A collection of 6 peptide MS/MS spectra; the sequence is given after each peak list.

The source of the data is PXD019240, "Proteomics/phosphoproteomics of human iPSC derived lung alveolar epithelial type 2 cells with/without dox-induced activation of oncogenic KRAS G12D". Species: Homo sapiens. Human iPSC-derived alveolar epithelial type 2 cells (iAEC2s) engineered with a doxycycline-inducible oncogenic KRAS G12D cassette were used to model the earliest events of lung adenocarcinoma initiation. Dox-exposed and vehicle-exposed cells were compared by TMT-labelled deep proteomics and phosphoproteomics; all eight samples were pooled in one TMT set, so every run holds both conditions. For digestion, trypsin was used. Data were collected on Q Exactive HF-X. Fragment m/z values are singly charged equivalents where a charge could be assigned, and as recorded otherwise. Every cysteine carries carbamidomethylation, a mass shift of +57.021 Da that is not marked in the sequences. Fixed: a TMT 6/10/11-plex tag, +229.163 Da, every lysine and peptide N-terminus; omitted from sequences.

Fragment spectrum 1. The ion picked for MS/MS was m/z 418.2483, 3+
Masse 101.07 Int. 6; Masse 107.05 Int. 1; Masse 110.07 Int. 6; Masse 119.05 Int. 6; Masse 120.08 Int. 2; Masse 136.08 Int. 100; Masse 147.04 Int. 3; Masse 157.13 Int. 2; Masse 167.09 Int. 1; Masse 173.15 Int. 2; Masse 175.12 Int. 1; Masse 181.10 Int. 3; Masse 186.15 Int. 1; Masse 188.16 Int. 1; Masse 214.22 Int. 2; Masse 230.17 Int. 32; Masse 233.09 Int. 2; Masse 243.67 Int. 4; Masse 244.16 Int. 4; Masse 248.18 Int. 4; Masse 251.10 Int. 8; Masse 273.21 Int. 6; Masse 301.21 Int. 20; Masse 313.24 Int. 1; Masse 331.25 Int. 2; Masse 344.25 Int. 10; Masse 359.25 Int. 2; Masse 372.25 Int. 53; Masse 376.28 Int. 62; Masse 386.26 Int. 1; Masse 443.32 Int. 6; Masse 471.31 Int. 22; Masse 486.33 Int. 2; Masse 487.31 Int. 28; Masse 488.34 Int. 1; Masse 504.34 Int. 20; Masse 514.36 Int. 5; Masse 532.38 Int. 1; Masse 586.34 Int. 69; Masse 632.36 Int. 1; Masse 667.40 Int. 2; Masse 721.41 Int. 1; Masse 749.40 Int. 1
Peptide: AAVDYQK (prob. 99%)
Ions assigned: Imm-Q 101.07 | Imm-Y 136.08 | whole tag 230.17 | y2-NH3++ 244.16 | a1+ 273.21 | b1+ 301.21 | a2+ 344.25 | y1-NH3+ 359.25 | b2+ 372.25 | y1+ 376.28 | a3+ 443.32 | b3+ 471.31 | y2-H2O+ 486.33 | y2-NH3+ 487.31 | y2+ 504.34 | b4+ 586.34 | y3+ 667.40 | a5+ 721.41 | b5+ 749.40

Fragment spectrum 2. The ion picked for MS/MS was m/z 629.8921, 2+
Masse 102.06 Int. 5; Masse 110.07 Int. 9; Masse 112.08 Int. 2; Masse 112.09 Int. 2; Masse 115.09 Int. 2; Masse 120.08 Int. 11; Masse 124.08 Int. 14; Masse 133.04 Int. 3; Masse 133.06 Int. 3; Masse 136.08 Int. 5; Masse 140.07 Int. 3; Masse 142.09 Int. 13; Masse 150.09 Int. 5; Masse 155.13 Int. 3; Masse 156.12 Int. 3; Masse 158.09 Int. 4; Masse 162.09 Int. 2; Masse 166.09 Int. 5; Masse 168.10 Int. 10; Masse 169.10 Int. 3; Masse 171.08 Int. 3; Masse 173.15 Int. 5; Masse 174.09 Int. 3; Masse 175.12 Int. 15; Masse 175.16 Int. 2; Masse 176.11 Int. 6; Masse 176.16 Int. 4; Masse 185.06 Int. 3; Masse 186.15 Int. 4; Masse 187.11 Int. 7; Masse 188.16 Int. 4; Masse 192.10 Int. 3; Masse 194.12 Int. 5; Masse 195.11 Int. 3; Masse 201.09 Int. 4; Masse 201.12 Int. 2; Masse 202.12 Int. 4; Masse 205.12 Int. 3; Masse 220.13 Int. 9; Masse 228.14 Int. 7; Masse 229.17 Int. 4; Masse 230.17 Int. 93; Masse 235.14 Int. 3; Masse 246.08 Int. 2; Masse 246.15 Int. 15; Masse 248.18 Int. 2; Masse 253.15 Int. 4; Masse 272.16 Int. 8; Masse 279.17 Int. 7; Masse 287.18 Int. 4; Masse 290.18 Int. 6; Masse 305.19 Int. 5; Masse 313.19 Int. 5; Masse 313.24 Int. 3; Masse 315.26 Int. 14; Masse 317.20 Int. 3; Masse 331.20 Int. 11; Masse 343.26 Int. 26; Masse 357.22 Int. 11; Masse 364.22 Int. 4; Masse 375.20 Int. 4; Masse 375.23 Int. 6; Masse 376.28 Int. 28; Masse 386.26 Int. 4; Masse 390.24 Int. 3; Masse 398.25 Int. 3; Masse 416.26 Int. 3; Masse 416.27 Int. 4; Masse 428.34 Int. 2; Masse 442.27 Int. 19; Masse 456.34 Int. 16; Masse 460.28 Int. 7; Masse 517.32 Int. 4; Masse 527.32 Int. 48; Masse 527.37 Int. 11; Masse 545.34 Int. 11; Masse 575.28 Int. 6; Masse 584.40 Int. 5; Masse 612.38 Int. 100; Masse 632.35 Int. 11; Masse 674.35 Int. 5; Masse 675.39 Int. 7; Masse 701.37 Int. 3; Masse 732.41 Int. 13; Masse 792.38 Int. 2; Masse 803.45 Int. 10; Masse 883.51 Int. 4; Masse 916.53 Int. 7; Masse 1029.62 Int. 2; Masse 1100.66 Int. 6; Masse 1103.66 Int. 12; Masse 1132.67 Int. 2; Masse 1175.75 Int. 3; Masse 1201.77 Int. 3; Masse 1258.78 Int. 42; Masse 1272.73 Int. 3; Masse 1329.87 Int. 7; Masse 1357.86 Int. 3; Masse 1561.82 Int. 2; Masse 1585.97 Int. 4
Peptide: LLAGPSDK (prob. 95%)
Ions assigned: whole tag 230.17 | a1+ 315.26 | b1+ 343.26 | y1+ 376.28 | a2+ 428.34 | b2+ 456.34 | b3+ 527.37 | b4+ 584.40 | y4+ 675.39 | y5+ 732.41 | y6+ 803.45 | b7+ 883.51 | y7+ 916.53 | precursor+ 1258.78

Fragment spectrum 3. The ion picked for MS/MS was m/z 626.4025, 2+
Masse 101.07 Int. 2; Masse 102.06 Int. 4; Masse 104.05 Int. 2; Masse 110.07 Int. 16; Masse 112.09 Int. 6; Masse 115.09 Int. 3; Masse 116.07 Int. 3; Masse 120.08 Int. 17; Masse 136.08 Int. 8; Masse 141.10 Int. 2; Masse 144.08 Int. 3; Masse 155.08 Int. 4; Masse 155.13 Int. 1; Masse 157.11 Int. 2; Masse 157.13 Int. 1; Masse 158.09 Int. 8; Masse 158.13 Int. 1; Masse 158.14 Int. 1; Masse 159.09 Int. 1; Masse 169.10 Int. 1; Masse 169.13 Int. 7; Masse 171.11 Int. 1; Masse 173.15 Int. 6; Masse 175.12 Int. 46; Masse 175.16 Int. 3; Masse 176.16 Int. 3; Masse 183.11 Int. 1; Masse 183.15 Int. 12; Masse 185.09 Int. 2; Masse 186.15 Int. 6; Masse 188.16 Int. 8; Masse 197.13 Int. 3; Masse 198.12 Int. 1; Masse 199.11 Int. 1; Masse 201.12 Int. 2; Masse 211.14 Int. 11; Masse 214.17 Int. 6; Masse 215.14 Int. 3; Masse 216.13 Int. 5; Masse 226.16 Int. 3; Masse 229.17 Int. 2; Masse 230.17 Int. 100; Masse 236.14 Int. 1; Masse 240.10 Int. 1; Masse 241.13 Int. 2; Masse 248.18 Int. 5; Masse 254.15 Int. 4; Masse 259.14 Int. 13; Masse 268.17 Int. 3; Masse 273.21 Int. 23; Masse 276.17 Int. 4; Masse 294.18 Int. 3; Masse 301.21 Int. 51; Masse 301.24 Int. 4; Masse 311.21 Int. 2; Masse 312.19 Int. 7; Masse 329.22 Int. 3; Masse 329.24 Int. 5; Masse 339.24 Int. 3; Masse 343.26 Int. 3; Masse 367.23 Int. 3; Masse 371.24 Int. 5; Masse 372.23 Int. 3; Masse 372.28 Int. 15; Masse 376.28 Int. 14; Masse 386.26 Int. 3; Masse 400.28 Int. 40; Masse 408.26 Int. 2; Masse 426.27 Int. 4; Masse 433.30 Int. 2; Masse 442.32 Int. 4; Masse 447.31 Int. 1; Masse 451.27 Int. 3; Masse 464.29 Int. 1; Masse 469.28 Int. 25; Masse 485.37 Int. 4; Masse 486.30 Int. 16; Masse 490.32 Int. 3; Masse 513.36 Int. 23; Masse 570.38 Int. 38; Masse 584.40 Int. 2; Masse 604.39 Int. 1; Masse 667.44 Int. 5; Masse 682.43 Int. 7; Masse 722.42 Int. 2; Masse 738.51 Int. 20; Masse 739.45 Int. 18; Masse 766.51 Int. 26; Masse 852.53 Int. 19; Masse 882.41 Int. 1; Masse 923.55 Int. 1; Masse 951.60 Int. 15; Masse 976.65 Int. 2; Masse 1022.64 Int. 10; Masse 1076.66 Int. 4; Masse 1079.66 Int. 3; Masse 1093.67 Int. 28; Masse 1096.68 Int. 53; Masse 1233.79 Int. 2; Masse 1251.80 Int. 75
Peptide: AVLGPVPLTR (prob. 99%)
Ions assigned: Imm-R-NH3 112.09 | internal-GP 155.08 | y1-H2O+ 157.11 | y1-NH3+ 158.09 | internal-PV-CO 169.13 | internal-LG 171.11 | y1+ 175.12 | internal-PL-CO 183.15 | internal-PV 197.13 | internal-PL 211.14 | internal-LT 215.14 | whole tag 230.17 | y2-NH3+ 259.14 | internal-LGP 268.17 | a1+ 273.21 | y2+ 276.17 | internal-PVP 294.18 | b1+ 301.21 | internal-PLT 312.19 | internal-VLGP 367.23 | y3-H2O+ 371.24 | y3-NH3+ 372.23 | a2+ 372.28 | b2+ 400.28 | y4-NH3+ 469.28 | a3+ 485.37 | y4+ 486.30 | b3+ 513.36 | b4+ 570.38 | b5+ 667.44 | y6+ 682.43 | y7-NH3+ 722.42 | a6+ 738.51 | y7+ 739.45 | b6+ 766.51 | y8+ 852.53 | y9+ 951.60 | b8+ 976.65 | precursor+ 1251.80

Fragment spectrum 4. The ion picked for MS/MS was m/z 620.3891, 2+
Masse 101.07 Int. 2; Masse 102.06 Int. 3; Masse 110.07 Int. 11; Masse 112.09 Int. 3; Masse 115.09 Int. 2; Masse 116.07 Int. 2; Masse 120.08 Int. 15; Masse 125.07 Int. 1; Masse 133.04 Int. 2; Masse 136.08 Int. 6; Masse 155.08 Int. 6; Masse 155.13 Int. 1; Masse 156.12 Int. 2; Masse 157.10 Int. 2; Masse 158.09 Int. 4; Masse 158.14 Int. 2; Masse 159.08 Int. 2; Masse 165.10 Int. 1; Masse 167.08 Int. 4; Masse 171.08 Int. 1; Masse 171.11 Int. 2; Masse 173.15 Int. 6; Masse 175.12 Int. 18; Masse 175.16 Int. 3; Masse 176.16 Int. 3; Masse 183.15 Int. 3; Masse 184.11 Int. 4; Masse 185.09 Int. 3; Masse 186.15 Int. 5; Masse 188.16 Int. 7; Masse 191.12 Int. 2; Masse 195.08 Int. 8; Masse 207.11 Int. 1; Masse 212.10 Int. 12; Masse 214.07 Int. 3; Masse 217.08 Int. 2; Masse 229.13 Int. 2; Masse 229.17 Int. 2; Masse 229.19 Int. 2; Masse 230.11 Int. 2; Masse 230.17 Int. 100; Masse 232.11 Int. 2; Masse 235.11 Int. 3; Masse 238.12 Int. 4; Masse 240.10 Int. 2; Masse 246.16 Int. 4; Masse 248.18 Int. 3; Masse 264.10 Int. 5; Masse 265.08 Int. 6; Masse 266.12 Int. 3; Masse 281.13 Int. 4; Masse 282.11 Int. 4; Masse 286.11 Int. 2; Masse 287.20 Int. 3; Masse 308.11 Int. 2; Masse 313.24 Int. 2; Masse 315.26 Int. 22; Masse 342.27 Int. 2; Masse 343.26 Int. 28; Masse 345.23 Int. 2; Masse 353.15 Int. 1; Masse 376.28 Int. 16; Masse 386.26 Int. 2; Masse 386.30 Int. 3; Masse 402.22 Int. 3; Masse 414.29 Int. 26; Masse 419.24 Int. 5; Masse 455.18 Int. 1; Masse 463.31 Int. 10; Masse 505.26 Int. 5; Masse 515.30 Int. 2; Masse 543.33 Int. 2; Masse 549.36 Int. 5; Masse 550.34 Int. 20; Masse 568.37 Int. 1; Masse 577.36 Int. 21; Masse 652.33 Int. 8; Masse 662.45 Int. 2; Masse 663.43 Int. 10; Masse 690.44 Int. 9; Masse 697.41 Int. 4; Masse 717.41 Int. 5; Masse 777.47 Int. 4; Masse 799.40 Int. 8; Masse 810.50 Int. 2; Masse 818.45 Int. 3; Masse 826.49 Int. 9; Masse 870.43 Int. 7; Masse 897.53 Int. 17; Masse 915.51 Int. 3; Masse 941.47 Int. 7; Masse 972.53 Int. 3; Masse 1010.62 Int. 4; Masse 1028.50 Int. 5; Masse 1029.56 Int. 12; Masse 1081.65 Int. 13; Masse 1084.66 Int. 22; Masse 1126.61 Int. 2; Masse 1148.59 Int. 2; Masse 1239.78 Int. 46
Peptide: IAYISSK (prob. 99%)
Ions assigned: Imm-Y 136.08 | whole tag 230.17 | a1+ 315.26 | b1+ 343.26 | y1+ 376.28 | a2+ 386.30 | b2+ 414.29 | y2+ 463.31 | a3+ 549.36 | y3+ 550.34 | b3+ 577.36 | a4+ 662.45 | y4+ 663.43 | b4+ 690.44 | b5+ 777.47 | y5+ 826.49 | y6+ 897.53 | precursor+ 1239.78

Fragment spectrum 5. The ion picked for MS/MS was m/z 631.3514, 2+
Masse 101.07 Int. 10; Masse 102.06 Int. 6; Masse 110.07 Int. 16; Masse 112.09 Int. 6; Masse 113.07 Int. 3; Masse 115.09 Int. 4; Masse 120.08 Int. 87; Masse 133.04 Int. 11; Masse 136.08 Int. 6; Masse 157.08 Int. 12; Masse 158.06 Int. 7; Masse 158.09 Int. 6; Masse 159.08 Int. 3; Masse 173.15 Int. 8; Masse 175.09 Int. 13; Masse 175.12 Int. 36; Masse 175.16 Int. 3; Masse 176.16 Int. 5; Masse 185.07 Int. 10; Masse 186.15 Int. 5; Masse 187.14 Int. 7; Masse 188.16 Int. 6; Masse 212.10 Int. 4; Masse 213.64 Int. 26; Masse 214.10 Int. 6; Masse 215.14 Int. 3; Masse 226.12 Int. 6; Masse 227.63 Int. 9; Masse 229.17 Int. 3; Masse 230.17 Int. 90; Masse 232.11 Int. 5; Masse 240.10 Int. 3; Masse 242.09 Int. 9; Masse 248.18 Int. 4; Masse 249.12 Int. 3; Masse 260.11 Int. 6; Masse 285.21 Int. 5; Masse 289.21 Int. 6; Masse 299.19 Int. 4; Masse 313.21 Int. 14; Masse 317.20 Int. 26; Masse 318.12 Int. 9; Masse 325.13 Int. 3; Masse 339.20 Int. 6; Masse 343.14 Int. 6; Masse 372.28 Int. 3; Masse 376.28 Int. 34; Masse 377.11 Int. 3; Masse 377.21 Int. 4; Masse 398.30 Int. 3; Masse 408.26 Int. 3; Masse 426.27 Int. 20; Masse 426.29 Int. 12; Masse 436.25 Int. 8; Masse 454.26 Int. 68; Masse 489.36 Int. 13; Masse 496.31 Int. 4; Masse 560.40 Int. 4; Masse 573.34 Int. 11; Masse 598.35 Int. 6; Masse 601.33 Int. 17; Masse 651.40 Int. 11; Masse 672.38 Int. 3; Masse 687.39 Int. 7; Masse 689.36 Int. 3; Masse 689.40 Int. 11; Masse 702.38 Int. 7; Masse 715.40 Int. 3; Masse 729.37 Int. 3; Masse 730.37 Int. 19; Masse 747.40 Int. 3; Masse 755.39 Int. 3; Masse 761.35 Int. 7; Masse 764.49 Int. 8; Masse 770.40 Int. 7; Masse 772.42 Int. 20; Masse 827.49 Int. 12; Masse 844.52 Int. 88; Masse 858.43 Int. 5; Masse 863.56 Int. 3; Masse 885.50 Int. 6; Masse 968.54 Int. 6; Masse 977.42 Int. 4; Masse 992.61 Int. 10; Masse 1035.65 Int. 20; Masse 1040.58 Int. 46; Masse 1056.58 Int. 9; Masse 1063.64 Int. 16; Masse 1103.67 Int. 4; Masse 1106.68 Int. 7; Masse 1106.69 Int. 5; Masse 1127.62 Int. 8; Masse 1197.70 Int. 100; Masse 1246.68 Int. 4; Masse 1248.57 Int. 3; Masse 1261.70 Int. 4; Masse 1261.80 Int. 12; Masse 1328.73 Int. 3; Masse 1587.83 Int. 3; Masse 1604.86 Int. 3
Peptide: M(ox)LPQLVCR (prob. 90%)
Ions assigned: Imm-Q 101.07 | Imm-R-NH3 112.09 | Imm-C(cam) 133.04 | y1-NH3+ 158.09 | y1+ 175.12 | whole tag 230.17 | y2-NH3+ 318.12 | b1+ 377.21 | b2-CH4SO+ 426.29 | b4-CH4SO+ 651.40 | b4+ 715.40 | y6-NH3+ 755.39 | b5-CH4SO+ 764.49 | y6+ 772.42 | b6-CH4SO+ 863.56 | y7+ 885.50 | precursor+ 1261.70

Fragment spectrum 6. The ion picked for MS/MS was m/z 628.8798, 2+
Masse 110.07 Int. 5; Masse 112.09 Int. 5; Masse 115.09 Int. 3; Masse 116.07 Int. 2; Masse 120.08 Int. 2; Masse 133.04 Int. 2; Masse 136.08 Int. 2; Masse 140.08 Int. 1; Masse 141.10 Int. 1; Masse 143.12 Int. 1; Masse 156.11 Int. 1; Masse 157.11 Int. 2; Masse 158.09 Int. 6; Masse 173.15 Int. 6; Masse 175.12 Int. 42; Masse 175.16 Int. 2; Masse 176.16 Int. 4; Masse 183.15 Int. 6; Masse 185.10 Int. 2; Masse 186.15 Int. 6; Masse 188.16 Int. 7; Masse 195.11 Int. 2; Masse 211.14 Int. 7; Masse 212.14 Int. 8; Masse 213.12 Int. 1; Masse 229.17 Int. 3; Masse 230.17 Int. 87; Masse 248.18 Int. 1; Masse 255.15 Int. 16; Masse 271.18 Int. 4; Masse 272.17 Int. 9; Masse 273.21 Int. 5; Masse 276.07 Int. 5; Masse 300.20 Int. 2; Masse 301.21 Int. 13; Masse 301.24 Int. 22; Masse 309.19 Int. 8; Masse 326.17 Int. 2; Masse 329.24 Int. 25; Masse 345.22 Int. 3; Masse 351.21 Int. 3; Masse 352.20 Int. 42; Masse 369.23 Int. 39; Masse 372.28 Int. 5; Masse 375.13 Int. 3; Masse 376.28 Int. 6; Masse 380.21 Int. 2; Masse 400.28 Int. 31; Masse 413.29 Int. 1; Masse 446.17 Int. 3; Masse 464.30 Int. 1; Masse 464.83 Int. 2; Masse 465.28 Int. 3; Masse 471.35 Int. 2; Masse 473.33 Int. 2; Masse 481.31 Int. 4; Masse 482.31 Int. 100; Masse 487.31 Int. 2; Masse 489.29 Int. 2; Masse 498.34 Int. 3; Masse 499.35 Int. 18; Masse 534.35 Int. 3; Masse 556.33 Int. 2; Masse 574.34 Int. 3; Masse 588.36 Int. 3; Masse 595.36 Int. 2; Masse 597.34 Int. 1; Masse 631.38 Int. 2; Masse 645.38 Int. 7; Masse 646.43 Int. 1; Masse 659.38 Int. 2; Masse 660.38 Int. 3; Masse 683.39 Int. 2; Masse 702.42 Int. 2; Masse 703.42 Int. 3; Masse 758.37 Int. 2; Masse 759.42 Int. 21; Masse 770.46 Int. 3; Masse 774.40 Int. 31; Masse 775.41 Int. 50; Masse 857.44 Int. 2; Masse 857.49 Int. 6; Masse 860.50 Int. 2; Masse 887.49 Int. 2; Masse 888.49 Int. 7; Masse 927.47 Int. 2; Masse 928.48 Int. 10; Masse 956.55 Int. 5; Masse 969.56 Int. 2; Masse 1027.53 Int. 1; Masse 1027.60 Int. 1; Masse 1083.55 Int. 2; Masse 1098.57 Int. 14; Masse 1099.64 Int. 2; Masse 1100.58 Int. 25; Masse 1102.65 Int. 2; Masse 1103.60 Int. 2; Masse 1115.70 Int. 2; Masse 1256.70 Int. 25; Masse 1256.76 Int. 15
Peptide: AVSSANPLLR (prob. 99%)
Ions assigned: Imm-R-NH3 112.09 | y1-H2O+ 157.11 | y1-NH3+ 158.09 | y1+ 175.12 | whole tag 230.17 | y2-NH3+ 271.18 | a1+ 273.21 | b1+ 301.21 | a2+ 372.28 | b2+ 400.28 | y4-NH3+ 481.31 | b3+ 487.31 | y4+ 498.34 | b4-H2O+ 556.33 | b4+ 574.34 | y5-NH3+ 595.36 | b5+ 645.38 | b6+ 759.42 | y7+ 770.46 | y8+ 857.49 | y9+ 956.55 | b8+ 969.56 | precursor+ 1256.76